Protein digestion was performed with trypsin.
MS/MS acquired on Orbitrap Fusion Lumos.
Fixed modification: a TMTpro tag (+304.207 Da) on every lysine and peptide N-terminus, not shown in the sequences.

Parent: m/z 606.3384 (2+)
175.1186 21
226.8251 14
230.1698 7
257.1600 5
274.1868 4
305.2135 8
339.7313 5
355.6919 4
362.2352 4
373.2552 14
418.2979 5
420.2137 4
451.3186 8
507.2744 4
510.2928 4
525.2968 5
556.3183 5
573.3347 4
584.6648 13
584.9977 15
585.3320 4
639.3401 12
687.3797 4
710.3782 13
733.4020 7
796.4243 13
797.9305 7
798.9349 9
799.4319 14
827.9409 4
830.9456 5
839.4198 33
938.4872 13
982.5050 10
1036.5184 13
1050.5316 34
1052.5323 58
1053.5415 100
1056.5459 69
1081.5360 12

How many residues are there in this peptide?
A total of 8 residues.

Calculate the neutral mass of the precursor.
1210.662 Da [(m/z − 1.00728) × 2].

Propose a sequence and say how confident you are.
{"GYNAEVVR": 0.99}

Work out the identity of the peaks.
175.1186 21 y1
226.8251 14 none
230.1698 7 none
257.1600 5 y2-NH3
274.1868 4 y2
305.2135 8 cleaved tag
339.7313 5 none
355.6919 4 none
362.2352 4 b1
373.2552 14 y3
418.2979 5 none
420.2137 4 none
451.3186 8 none
507.2744 4 none
510.2928 4 none
525.2968 5 b2
556.3183 5 none
573.3347 4 y5
584.6648 13 none
584.9977 15 none
585.3320 4 none
639.3401 12 b3
687.3797 4 y6
710.3782 13 b4
733.4020 7 none
796.4243 13 none
797.9305 7 none
798.9349 9 none
799.4319 14 none
827.9409 4 none
830.9456 5 none
839.4198 33 b5
938.4872 13 b6
982.5050 10 none
1036.5184 13 none
1050.5316 34 none
1052.5323 58 none
1053.5415 100 none
1056.5459 69 none
1081.5360 12 none

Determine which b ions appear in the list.
b1, b2, b3, b4, b5 and b6.

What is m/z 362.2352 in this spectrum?
m/z 362.2352 is assigned as b1, that is, the first residue (G), charge 1+.

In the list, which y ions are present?
y1, y2, y3, y5 and y6.